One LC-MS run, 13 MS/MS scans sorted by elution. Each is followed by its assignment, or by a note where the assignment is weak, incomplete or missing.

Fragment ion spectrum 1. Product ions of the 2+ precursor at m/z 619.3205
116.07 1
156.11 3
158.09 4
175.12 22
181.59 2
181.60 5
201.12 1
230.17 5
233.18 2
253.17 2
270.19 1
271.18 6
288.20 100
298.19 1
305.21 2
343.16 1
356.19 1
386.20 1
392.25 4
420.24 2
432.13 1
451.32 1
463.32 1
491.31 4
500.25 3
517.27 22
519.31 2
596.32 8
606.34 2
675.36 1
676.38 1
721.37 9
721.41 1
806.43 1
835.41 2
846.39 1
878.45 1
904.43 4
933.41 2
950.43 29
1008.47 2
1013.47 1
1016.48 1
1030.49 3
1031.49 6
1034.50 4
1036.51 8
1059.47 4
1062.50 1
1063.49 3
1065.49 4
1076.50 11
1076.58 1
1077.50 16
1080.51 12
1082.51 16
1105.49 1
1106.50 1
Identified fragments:
175.12 y1
288.20 y2
517.27 y4
846.39 y7
392.25 b1
491.31 b2
606.34 b3
721.37 b4
835.41 b5
950.43 b6
158.09 y1-NH3
270.19 y2-H2O
271.18 y2-NH3
386.20 y3-NH3
500.25 y4-NH3
933.41 b6-NH3
463.32 a2
343.16 int NDI
305.21 intact tag
Proposed sequence: (tmtpro)-SVS(fo)DNDIR, 80% or (tmtpro)-S(fo)VSDNDIR, 10%
Too few site-determining ions to place the modification firmly.
Organism: Mus musculus

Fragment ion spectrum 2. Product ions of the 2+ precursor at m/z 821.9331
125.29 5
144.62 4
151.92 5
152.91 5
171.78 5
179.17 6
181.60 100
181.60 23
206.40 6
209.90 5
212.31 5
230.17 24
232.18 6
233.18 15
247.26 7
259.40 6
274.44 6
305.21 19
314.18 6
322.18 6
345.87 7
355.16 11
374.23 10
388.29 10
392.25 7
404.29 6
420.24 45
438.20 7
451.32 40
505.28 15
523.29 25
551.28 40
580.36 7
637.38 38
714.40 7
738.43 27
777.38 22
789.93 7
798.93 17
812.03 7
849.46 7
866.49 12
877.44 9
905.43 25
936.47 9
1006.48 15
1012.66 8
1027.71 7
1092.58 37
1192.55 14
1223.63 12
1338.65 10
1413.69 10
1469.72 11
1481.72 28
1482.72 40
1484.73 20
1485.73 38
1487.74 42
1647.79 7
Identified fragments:
451.32 y1
580.36 y2
637.38 y3
738.43 y4
866.49 y5
1092.58 y7
1223.63 y8
420.24 b1
551.28 b2
777.38 b4
905.43 b5
1006.48 b6
1192.55 b8
849.46 y5-NH3
392.25 a1
523.29 a2
877.44 a5
355.16 int PEQ
305.21 intact tag
Proposed sequence: (tmtpro)-S(fo)MPEQTGEK(tmtpro), 90%
Calculated monoisotopic mass: 1641.8529 Da; Error: -0.8 ppm; Organism: Mus musculus

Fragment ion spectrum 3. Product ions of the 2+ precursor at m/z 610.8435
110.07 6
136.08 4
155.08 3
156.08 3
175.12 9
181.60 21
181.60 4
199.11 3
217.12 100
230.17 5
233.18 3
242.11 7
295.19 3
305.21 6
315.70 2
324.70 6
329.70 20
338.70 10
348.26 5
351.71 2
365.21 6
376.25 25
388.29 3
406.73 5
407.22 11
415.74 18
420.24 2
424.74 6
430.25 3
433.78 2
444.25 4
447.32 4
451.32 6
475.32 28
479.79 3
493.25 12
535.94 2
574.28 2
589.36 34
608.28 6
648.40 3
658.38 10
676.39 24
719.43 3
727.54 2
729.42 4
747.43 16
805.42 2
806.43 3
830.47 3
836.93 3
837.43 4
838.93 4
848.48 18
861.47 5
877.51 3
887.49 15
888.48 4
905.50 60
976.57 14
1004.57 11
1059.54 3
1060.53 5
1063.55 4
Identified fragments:
217.12 y2
376.25 b1
475.32 b2
589.36 b3
676.39 b4
747.43 b5
848.48 b6
905.50 b7
1004.57 b8
199.11 y2-H2O
658.38 b4-H2O
729.42 b5-H2O
830.47 b6-H2O
887.49 b7-H2O
888.48 b7-NH3
348.26 a1
447.32 a2
648.40 a4
719.43 a5
877.51 a7
976.57 a8
305.21 intact tag
Proposed sequence: (tmtpro)-AVNSATGVPT, 99%
Calculated monoisotopic mass: 1219.6733 Da; Error: -0.7 ppm; Organism: Mus musculus

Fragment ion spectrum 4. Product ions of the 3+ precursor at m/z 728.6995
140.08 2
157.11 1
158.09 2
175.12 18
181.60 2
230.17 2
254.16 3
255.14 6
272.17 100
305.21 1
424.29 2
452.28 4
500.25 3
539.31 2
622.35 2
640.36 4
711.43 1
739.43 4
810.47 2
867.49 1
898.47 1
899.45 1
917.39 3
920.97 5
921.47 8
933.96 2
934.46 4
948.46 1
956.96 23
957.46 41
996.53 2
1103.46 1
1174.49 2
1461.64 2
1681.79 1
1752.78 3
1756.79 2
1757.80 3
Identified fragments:
175.12 y1
272.17 y2
452.28 b1
539.31 b2
640.36 b3
739.43 b4
810.47 b5
867.49 b6
996.53 b7
899.45 b15 2+
956.96 b16 2+
157.11 y1-H2O
158.09 y1-NH3
254.16 y2-H2O
255.14 y2-NH3
500.25 y9-NH3 2+
622.35 b3-H2O
948.46 b16-NH3 2+
424.29 a1
711.43 a4
305.21 intact tag
957.46 b16 2+ iso1
Proposed sequence: (tmtpro)-FSTVAGES(fo)GSADTVRDPR, 30% or (tmtpro)-FSTVAGESGS(fo)ADTVRDPR, 30% or (tmtpro)-FSTVAGESGSADT(fo)VRDPR, 25% or another sequence or form, 15%
Too few site-determining ions to place the modification firmly.

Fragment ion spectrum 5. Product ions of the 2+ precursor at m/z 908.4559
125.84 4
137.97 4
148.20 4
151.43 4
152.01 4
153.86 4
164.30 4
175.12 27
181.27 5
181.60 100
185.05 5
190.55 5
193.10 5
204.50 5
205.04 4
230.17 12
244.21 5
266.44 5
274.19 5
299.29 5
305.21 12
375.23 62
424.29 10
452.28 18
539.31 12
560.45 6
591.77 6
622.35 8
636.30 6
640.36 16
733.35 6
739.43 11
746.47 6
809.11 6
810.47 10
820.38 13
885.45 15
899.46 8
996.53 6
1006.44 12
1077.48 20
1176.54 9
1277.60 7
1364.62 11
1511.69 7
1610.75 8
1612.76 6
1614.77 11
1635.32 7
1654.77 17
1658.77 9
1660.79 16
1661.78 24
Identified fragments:
175.12 y1
274.19 y2
375.23 y3
733.35 y7
820.38 y8
1006.44 y10
1077.48 y11
1176.54 y12
1277.60 y13
1364.62 y14
452.28 b1
539.31 b2
640.36 b3
739.43 b4
810.47 b5
996.53 b7
622.35 b3-H2O
424.29 a1
899.46 prec-H2O 2+
305.21 intact tag
Proposed sequence: (tmtpro)-FSTVAGESGS(fo)ADTVR, 75% or (tmtpro)-FSTVAGES(fo)GSADTVR, 10% or another sequence or form, 15%
Too few site-determining ions to place the modification firmly.

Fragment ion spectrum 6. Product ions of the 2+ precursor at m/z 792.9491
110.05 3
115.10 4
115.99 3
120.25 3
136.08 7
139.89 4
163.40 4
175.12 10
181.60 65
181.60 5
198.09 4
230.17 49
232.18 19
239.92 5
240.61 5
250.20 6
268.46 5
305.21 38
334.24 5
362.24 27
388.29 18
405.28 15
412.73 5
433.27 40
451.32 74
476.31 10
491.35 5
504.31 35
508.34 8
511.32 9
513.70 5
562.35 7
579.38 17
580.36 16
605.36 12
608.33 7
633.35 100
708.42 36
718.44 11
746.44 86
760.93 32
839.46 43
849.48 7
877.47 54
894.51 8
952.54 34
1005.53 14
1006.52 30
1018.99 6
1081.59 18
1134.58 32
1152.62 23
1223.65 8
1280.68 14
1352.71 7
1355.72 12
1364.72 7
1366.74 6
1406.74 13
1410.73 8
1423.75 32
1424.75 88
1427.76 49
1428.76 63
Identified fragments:
451.32 y1
579.38 y2
708.42 y3
839.46 y4
952.54 y5
1081.59 y6
1152.62 y7
1223.65 y8
362.24 b1
433.27 b2
504.31 b3
633.35 b4
746.44 b5
877.47 b6
1006.52 b7
1134.58 b8
562.35 y2-NH3
334.24 a1
405.28 a2
476.31 a3
605.36 a4
718.44 a5
849.48 a6
305.21 intact tag
Proposed sequence: (tmtpro)-GAAELMQ(deam)QK(tmtpro), 60% or (tmtpro)-GAAELMQQ(deam)K(tmtpro), 40%
Too few site-determining ions to place the modification firmly.
Organism: Mus musculus

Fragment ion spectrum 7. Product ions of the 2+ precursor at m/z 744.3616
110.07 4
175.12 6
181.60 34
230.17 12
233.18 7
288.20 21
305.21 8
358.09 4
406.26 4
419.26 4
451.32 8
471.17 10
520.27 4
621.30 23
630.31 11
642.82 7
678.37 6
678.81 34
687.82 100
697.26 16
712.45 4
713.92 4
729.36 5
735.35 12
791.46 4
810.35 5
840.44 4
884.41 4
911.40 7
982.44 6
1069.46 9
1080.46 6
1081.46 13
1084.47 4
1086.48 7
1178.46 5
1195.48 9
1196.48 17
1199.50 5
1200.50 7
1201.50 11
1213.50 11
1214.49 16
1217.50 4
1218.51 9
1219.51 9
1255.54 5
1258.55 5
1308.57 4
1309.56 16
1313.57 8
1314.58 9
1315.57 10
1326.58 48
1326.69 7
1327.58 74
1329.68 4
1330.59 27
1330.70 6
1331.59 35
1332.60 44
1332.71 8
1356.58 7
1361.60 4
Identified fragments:
471.17 y4
697.26 y6
810.35 y7
911.40 y8
982.44 y9
1069.46 y10
419.26 b1
678.37 b4
791.46 b5
735.35 prec-H2O 2+
305.21 intact tag
Proposed sequence: (tmtpro)-NSATIPESDDL with a sodium ion in place of a proton (+21.982 Da) (unlocalised), 40% or another sequence or form, 60%

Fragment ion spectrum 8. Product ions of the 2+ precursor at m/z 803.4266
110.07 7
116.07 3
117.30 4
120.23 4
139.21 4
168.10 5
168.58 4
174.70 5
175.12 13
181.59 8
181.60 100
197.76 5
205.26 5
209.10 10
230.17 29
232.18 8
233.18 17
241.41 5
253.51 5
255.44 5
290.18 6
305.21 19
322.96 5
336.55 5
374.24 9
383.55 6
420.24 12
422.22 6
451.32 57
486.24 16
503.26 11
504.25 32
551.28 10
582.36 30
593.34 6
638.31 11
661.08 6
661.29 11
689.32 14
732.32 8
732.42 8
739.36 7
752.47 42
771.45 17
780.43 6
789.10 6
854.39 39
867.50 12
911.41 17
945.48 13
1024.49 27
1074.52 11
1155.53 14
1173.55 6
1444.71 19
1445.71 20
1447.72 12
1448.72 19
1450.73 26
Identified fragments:
451.32 y1
582.36 y2
752.47 y4
867.50 y5
420.24 b1
551.28 b2
638.31 b3
739.36 b4
854.39 b5
911.41 b6
1024.49 b7
1155.53 b8
305.21 intact tag
Proposed sequence: (tmtpro)-S(fo)MSTDGLMK(tmtpro), 90%
Calculated monoisotopic mass: 1604.8399 Da; Error: -0.8 ppm; Organism: Mus musculus

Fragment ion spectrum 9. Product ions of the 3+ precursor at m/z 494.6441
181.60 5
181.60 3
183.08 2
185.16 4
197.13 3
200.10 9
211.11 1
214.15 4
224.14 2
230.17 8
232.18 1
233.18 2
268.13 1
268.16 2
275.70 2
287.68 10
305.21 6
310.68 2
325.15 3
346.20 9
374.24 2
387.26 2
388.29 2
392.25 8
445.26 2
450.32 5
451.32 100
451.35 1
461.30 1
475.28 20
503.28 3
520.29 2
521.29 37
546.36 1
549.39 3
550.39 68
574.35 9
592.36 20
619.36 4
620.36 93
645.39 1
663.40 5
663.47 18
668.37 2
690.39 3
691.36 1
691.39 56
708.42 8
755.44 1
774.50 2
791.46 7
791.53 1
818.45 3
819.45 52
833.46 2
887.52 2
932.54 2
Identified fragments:
451.32 y1
550.39 y2
275.70 y2 2+
663.47 y3
791.53 y4
392.25 b1
521.29 b2
620.36 b3
691.39 b4
819.45 b5
932.54 b6
774.50 y4-NH3
503.28 b2-H2O
592.36 a3
663.40 a4
791.46 a5
200.10 int AQ
305.21 intact tag
Proposed sequence: (tmtpro)-ST(fo)VAQLVK(tmtpro), 85% or another sequence or form, 15%
Calculated monoisotopic mass: 1480.9110 Da; Error: -0.4 ppm; Organism: Mus musculus

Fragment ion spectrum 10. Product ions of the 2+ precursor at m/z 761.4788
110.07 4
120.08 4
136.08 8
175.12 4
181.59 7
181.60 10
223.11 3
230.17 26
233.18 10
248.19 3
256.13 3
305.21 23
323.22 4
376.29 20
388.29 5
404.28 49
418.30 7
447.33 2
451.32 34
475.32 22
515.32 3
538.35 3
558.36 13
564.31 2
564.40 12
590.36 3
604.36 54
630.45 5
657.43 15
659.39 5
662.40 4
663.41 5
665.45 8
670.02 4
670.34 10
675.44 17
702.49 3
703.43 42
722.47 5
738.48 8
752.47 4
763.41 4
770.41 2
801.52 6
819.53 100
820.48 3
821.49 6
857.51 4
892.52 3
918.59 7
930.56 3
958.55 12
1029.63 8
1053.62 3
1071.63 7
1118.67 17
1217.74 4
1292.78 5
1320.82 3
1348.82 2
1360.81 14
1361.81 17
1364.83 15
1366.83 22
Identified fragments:
451.32 y1
564.40 y2
665.45 y3
722.47 y4
819.53 y5
918.59 y6
1118.67 y8
404.28 b1
475.32 b2
604.36 b3
703.43 b4
857.51 b6
958.55 b7
1071.63 b8
801.52 y5-H2O
1029.63 y7-H2O
515.32 y7-H2O 2+
1053.62 b8-H2O
376.29 a1
447.33 a2
675.44 a4
930.56 a7
752.47 prec-H2O 2+
256.13 int PGT
305.21 intact tag
Proposed sequence: (tmtpro)-VAT(fo)VPGTLK(tmtpro), 90%
Calculated monoisotopic mass: 1520.9423 Da; Error: +0.5 ppm; Organism: Mus musculus

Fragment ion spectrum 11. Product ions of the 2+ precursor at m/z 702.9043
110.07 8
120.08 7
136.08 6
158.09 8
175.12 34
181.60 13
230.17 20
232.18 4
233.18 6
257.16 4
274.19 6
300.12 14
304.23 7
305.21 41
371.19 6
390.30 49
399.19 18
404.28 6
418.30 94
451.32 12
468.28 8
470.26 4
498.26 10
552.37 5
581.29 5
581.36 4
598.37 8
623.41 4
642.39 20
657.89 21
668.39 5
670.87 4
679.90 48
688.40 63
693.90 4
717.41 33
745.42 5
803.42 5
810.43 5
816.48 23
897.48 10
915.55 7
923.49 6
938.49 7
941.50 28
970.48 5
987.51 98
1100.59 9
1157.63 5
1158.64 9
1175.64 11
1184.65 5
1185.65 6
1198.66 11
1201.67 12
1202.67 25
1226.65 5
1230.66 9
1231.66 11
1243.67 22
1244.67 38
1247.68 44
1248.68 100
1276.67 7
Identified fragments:
175.12 y1
274.19 y2
688.40 y6
803.42 y7
987.51 y9
418.30 b1
717.41 b4
816.48 b5
915.55 b6
158.09 y1-NH3
257.16 y2-NH3
970.48 y9-NH3
390.30 a1
693.90 prec-H2O 2+
300.12 int PSD
399.19 int PSDV
498.26 int PSDVV
305.21 intact tag
Proposed sequence: (tmtpro)-LPSDVVTS(fo)VR, 50% or (tmtpro)-LPSDVVT(fo)SVR, 40%
Too few site-determining ions to place the modification firmly.
Organism: Mus musculus

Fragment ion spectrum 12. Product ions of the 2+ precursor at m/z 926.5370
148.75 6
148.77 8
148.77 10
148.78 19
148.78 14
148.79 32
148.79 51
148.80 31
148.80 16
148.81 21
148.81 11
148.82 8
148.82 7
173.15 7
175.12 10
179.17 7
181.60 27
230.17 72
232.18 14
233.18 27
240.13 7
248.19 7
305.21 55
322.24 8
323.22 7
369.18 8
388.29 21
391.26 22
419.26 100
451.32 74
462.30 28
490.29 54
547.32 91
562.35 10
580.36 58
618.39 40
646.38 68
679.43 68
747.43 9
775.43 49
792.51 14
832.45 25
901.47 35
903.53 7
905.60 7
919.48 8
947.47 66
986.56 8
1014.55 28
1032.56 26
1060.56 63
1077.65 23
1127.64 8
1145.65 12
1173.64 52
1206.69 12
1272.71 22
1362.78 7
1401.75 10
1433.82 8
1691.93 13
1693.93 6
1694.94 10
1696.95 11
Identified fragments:
451.32 y1
580.36 y2
679.43 y3
792.51 y4
905.60 y5
1077.65 y7
1206.69 y8
1362.78 y10
1433.82 y11
419.26 b1
490.29 b2
547.32 b3
646.38 b4
775.43 b5
832.45 b6
947.47 b7
1060.56 b8
1173.64 b9
1272.71 b10
1401.75 b11
562.35 y2-H2O
391.26 a1
462.30 a2
618.39 a4
747.43 a5
919.48 a7
1032.56 a8
1145.65 a9
305.21 intact tag
Proposed sequence: (tmtpro)-NAGVEGS(fo)LIVEK(tmtpro), 90%
Calculated monoisotopic mass: 1851.0599 Da; Error: -0.2 ppm; Organism: Mus musculus

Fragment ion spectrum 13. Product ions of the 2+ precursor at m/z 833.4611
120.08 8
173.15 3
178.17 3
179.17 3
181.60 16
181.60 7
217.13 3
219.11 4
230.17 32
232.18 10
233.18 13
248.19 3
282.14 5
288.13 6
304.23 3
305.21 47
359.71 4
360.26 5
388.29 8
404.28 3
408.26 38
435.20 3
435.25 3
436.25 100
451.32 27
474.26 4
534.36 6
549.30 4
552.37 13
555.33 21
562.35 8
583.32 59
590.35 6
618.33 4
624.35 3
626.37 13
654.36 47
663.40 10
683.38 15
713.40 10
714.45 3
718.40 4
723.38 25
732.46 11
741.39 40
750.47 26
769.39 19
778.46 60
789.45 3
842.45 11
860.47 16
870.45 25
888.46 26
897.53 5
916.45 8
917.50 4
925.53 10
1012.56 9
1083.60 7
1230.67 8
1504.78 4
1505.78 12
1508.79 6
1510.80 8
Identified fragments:
451.32 y1
552.37 y2
778.46 y4
925.53 y5
1012.56 y6
1083.60 y7
1230.67 y8
436.25 b1
583.32 b2
654.36 b3
741.39 b4
888.46 b5
534.36 y2-H2O
663.40 y3-H2O
723.38 b4-H2O
870.45 b5-H2O
408.26 a1
555.33 a2
626.37 a3
713.40 a4
860.47 a5
219.11 int FA
120.08 imm(F)
305.21 intact tag
Proposed sequence: (tmtpro)-MFASFPT(fo)TK(tmtpro), 90%
Calculated monoisotopic mass: 1664.9093 Da; Error: -1.0 ppm

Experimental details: This one is from Mus musculus. Mouse liver proteins digested with trypsin, peptides labelled with TMTpro 16-plex, pooled 1:1 across channels, C18 SPE; Orbitrap Eclipse LC-MS with hrMS2, SPS-MS3 or RTS-MS3 acquisition, with or without FAIMS. Recorded for this sample: material: liver; mixed channels: liver from 8 mouse strains (129S1/SvImJ, A/J, C57BL/6J, CAST/EiJ, NOD/ShiLtJ, NZO/HlLtJ, PWK/PhJ, WSB/EiJ). Protein digestion was performed with trypsin. Data were collected with HCD fragmentation on Orbitrap Eclipse.